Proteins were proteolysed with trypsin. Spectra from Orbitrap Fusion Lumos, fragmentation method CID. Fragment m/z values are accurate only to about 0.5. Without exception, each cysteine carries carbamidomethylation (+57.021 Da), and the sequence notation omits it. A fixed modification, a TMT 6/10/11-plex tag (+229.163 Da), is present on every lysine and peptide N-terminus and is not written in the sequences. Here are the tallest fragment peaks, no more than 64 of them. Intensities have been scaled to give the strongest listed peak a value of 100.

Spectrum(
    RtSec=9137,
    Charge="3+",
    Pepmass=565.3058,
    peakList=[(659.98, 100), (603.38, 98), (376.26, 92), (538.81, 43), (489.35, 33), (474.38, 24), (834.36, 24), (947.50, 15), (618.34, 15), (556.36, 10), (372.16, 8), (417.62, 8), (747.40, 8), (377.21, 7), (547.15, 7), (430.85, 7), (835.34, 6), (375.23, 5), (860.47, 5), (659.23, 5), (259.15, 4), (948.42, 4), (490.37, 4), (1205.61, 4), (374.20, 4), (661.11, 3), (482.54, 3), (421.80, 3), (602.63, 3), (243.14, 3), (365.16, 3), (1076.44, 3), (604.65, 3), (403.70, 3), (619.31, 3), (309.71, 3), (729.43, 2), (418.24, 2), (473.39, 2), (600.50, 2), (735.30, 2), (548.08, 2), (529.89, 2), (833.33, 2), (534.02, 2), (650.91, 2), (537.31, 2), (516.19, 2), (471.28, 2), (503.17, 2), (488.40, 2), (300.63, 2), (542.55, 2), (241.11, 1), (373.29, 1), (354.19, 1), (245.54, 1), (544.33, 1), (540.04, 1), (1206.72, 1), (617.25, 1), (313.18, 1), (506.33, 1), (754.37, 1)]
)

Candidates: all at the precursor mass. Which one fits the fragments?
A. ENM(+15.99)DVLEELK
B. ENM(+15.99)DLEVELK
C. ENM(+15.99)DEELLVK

A - ENM(+15.99)DVLEELK. The b and y ion matches total 15 for A, 9 for B and 3 for C.

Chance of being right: 0.99
Peak labels: 309.71 [y3++], 374.20 [y4++], 376.26 [y1], 377.21 [y1 M+1], 417.62 [b5++], 421.80 [y5-H2O++], 430.85 [y5++], 474.38 [b6++], 489.35 [y2], 490.37 [y2 M+1], 538.81 [b7++], 603.38 [b8++], 618.34 [y3], 619.31 [y3 M+1], 659.98 [b9++], 729.43 [y4-H2O], 735.30 [b4], 747.40 [y4], 834.36 [b5], 835.34 [b5 M+1], 860.47 [y5], 947.50 [b6], 948.42 [b6 M+1], 1076.44 [b7], 1205.61 [b8], 1206.72 [b8 M+1]